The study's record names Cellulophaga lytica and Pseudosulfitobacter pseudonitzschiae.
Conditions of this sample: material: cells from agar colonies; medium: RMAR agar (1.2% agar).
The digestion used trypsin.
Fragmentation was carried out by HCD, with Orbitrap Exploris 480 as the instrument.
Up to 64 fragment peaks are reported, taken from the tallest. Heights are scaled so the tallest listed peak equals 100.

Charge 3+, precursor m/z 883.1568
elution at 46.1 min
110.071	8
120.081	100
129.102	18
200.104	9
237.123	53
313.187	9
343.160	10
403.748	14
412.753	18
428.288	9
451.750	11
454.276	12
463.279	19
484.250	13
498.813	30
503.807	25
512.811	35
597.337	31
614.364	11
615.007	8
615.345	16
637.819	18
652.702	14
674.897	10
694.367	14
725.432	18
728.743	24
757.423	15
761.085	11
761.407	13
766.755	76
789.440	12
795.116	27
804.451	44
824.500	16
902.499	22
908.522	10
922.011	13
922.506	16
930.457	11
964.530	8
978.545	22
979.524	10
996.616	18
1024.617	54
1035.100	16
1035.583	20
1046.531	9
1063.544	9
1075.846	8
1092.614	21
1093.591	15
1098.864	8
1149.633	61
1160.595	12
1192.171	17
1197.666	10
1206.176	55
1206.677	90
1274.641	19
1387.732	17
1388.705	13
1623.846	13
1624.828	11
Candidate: RTPELKVTVPNLVEEHLLDNLFA
Posterior probability: 99%
Modified residues: none
Precursor error: +4.0 ppm
Matched intensity: 57%
Protein match: Urocanate hydratase (hutU, F0RD00)
Location: 645-667
Species: Cellulophaga lytica
Order not fixed by the main ion series: R1-E4, P10-L12, V13-H16, F22-A23
Peak identities:
imm H	110.071
imm F	120.081
y(2)+	237.123
internal LDN	343.160
b(7)-H2O++	403.748
b(7)++	412.753
internal KVTV	428.288
b(8)-H2O++	454.276
b(8)++	463.279
b(4)+	484.250
b(9)-H2O++	503.807
b(9)++	512.811
b(5)+	597.337
b(12)++	674.897
b(6)+	725.432
b(7)+	824.500
b(8)-NH3+	908.522
b(16)++	922.011
b(16)++ isotope	922.506
b(17)++	978.545
a(9)+	996.616
b(9)+	1024.617
b(18)++	1035.100
b(19)++	1092.614
b(20)++	1149.633
b(21)-NH3++	1197.666
b(21)++	1206.176
b(21)++ isotope	1206.677
y(14)+	1623.846